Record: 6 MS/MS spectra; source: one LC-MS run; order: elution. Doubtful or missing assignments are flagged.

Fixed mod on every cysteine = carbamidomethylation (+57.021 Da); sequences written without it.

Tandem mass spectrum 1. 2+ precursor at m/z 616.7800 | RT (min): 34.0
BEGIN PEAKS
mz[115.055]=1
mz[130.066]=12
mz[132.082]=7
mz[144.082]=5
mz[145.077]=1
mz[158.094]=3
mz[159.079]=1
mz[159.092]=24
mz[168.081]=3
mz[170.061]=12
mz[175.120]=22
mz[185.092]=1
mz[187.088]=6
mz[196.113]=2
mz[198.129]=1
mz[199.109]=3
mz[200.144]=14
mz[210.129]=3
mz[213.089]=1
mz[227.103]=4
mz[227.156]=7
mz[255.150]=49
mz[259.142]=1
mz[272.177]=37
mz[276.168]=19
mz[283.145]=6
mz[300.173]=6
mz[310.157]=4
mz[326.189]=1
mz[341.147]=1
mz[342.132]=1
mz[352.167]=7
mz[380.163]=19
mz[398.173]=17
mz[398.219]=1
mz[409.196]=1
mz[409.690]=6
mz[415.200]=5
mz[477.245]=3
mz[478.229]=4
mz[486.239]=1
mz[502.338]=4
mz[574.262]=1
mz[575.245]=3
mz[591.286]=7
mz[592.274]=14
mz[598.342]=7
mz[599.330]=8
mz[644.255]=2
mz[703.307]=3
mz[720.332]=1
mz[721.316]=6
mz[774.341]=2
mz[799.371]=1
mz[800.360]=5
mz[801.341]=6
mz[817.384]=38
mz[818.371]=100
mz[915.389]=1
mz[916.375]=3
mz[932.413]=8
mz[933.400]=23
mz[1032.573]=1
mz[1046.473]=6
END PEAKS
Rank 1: WLDPENSTN(deam)R
Confidence in the match: 75%
Could also be: WLDPEN(deam)STNR (prob. 15%)
Too few site-determining ions to place the modification firmly.
Labelled peaks for the first candidate:
y7+ 818.371
a2+ 272.177
imm W 159.092
y8+ 933.400
y1+ 175.120
y5+ 592.274
b2+ 300.173
y9+ 1046.473
y7++ 409.690
y6+ 721.316
y7-NH3+ 801.341
b3+ 415.200
y7-H2O+ 800.360
y4+ 478.229
int PE 227.103
y8-NH3+ 916.375
y1-NH3+ 158.094
y5-NH3+ 575.245
y6-H2O+ 703.307
int PE-CO 199.109
int PENSTN(deam) 644.255
y8-H2O+ 915.389
y5-H2O+ 574.262
int DP-CO 185.092
int DP 213.089
int PEN 341.147
int DPE 342.132

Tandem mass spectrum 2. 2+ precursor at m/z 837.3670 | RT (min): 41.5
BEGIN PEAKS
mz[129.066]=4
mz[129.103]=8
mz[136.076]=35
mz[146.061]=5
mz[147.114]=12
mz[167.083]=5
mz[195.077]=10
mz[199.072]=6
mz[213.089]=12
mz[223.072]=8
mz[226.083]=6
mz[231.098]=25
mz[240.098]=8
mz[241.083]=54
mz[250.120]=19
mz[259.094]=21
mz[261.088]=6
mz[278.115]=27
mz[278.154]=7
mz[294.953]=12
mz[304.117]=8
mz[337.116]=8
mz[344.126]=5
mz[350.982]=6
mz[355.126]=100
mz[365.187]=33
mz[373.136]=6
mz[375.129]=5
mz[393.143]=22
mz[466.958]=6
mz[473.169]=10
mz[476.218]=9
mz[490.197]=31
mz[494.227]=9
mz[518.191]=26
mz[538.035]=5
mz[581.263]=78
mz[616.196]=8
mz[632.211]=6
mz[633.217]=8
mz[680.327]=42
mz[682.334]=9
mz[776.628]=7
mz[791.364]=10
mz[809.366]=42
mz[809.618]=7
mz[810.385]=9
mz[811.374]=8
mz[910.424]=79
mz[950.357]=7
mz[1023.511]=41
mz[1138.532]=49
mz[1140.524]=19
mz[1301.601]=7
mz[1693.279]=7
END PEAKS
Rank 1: EQ(deam)NYDLTEVSESMK
Confidence in the match: 95%
Could also be: EQN(deam)YDLTEVSESMK (prob. 5%)
Too few site-determining ions to place the modification firmly.
Chemical formula: C69H108N16O30S
Labelled peaks for the first candidate:
b3-H2O+ 355.126
y8+ 910.424
y5+ 581.263
b2-H2O+ 241.083
y10+ 1138.532
y7+ 809.366
y6+ 680.327
y9+ 1023.511
imm Y 136.076
y3+ 365.187
int NY 278.115
b4-H2O+ 518.191
a2+ 231.098
int NYD 393.143
b2+ 259.094
int NY-CO 250.120
y1+ 147.114
y7-H2O+ 791.364
y4-H2O+ 476.218
y4+ 494.227
b5-H2O+ 633.217
int SES 304.117
y1-H2O+ 129.103
y2+ 278.154
y11+ 1301.601
b3+ 373.136

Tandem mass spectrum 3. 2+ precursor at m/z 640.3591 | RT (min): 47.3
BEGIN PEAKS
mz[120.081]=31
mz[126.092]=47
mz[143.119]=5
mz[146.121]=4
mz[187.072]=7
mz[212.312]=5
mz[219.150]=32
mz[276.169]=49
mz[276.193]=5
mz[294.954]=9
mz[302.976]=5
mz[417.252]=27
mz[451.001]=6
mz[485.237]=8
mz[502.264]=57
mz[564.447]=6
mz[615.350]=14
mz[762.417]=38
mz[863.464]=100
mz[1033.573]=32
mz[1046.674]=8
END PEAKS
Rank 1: (ac)-VFKTFLPETR
Confidence in the match: 98%
Could also be: none found
Chemical formula: C61H94N14O16
Labelled peaks:
y7+ 863.464
y4+ 502.264
y2+ 276.169
y6+ 762.417
imm F 120.081
b3+ 417.252
y5+ 615.350
y4-NH3+ 485.237

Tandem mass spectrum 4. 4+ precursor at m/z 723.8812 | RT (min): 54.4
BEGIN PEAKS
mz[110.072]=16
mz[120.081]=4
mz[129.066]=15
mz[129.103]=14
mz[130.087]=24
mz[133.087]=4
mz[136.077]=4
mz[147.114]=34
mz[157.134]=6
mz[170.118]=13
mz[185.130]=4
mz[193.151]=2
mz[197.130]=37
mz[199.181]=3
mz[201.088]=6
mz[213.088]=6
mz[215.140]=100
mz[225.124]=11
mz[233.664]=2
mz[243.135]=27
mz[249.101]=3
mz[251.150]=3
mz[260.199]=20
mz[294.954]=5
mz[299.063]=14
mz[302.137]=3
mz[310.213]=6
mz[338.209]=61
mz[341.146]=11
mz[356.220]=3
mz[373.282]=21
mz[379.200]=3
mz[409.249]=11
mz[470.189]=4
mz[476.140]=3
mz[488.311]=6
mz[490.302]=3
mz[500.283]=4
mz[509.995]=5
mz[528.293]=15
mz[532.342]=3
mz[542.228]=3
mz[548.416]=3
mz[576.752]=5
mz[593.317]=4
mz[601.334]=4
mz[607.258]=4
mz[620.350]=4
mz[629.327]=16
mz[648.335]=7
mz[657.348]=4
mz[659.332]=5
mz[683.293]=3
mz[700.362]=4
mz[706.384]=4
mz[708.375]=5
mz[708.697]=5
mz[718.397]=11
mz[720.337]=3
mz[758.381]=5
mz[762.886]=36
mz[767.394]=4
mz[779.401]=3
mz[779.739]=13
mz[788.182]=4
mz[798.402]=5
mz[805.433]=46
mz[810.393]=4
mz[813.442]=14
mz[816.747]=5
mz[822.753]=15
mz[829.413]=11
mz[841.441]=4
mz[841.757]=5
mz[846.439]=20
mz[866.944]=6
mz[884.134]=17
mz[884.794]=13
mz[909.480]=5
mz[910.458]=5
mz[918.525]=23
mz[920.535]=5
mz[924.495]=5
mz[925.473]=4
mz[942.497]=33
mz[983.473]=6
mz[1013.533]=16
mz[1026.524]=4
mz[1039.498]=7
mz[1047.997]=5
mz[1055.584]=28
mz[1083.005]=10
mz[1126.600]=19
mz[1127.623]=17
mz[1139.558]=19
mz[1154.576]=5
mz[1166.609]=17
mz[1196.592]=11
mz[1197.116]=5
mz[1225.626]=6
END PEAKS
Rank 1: EILAETIREELAPDQ(deam)QHLSTEDLIK
Confidence in the match: 80%
Could also be: EILAETIREELAPDQQ(deam)HLSTEDLIK (prob. 15%)
Too few site-determining ions to place the modification firmly.
Labelled peaks for the first candidate:
a2+ 215.140
b3-H2O+ 338.209
y7+ 805.433
y13++ 762.886
y1+ 147.114
b9+ 1055.584
b2+ 243.135
y1-NH3+ 130.087
y8+ 918.525
y3+ 373.282
y22+++ 846.439
y2+ 260.199
y23+++ 884.134
b10-H2O+ 1166.609
imm H 110.072
y21+++ 822.753
b9++ 528.293
y1-H2O+ 129.103
y20+++ 779.739
y6+ 718.397
b2-H2O+ 225.124
b4-H2O+ 409.249
y11-NH3++ 648.335
int AE 201.088
y4+ 488.311
int LA-CO 157.134
int PD 213.088
y14++ 798.402
b16-H2O++ 910.458
int ETIR 500.283
int PDQ(deam)Q 470.189
b6+ 657.348
int LA 185.130
int PDQ(deam)QHL 720.337
b3+ 356.220
int HL 251.150
int AET 302.137

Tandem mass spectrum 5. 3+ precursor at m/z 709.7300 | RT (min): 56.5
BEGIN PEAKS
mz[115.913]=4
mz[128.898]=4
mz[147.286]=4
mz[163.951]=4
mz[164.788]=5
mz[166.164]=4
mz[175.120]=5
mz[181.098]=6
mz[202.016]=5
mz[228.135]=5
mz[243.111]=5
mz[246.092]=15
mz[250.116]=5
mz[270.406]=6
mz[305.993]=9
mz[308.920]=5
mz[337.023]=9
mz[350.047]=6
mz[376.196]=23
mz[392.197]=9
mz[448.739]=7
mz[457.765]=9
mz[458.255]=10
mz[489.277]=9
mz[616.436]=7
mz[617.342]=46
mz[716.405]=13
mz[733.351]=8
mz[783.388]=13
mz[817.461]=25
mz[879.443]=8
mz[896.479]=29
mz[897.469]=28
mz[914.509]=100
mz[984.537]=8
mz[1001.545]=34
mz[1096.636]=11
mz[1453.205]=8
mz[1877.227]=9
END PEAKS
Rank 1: MNIQNISIVLSPTVQISNR
Confidence in the match: 99%
Could also be: none found
Chemical formula: C91H159N27O29S
Labelled peaks:
y8+ 914.509
y5+ 617.342
y9+ 1001.545
b8-H2O+ 896.479
b8-NH3+ 897.469
y7+ 817.461
y3+ 376.196
b2+ 246.092
b7-H2O+ 783.388
y6+ 716.405
y4+ 489.277
y8++ 457.765
int NI 228.135
y1+ 175.120
int QN 243.111

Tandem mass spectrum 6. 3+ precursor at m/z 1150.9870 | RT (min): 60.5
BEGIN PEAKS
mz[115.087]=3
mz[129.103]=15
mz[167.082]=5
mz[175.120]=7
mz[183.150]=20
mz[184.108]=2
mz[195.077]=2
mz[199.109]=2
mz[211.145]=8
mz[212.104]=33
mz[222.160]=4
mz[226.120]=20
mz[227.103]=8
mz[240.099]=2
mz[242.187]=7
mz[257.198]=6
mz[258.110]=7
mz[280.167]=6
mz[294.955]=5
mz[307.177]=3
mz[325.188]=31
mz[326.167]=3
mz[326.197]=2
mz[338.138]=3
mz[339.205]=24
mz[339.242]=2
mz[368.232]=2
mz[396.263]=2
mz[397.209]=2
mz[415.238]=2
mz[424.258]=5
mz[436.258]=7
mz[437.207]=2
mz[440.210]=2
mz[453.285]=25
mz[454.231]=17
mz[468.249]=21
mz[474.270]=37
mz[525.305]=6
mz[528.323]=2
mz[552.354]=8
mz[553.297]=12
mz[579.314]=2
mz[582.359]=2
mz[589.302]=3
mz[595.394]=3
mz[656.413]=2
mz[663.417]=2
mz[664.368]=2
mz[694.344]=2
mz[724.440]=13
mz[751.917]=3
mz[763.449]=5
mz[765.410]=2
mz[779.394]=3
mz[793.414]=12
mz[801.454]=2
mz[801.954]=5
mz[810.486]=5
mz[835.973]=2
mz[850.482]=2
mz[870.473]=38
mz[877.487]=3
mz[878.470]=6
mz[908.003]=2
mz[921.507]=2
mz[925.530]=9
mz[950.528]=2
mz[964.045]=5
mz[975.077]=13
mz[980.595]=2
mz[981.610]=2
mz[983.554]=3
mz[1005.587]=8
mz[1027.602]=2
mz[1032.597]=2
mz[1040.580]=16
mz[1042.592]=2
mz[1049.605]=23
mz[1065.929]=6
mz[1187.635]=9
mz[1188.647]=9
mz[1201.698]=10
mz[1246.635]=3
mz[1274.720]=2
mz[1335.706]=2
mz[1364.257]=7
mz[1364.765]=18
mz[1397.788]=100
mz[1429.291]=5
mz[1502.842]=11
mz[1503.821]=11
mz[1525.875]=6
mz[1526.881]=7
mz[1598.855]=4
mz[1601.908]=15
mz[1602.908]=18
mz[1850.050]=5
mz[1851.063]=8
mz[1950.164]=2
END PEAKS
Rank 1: KKPIQEPEVPQIDVPNLKPIFGIPLADAVER
Confidence in the match: 99%
Could also be: none found
Chemical formula: C159H260N40O45
Labelled peaks:
y13+ 1397.788
y8+ 870.473
y4+ 474.270
int PN 212.104
int VPQ 325.188
int PNLK 453.285
int PIQ 339.205
b9+ 1049.605
int PIQE 468.249
int PQ 226.120
int PI-CO 183.150
y25++ M+1 1364.765
b14+ M+1 1602.908
int EVPQ 454.231
y10+ 1040.580
b14+ 1601.908
b2++ 129.103
b6+ 724.440
y18++ 975.077
int PQIDV 553.297
b13+ 1502.842
y22++ 1201.698
y11+ M+1 1188.647
y17++ 925.530
y11+ 1187.635
int EP 227.103
y17+ M+1 1851.063
int PI 211.145
int LK 242.187
y14+ M+1 1526.881
int QE 258.110
y1+ 175.120
y25++ 1364.257
b2+ 257.198
y14+ 1525.875
b9++ 525.305
y17+ 1850.050
int VPNL 424.258
y14++ 763.449
b5+ 595.394
b13++ 751.917
y9+ 983.554
y5+ 589.302
int PEVPQI 664.368
int PIQEPE 694.344
b14++ 801.454
int EP-CO 199.109
int PIFG 415.238
b8+ 950.528
int PLAD 397.209
int PN-CO 184.108
int KPI 339.242
b11+ 1274.720
y19++ 1032.597
int QE-H2O 240.099
b18++ 1027.602
int PIFGI 528.323

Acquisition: Sample origin: Homo sapiens. Protein cleavage by trypsin. Precursor fragmentation: HCD.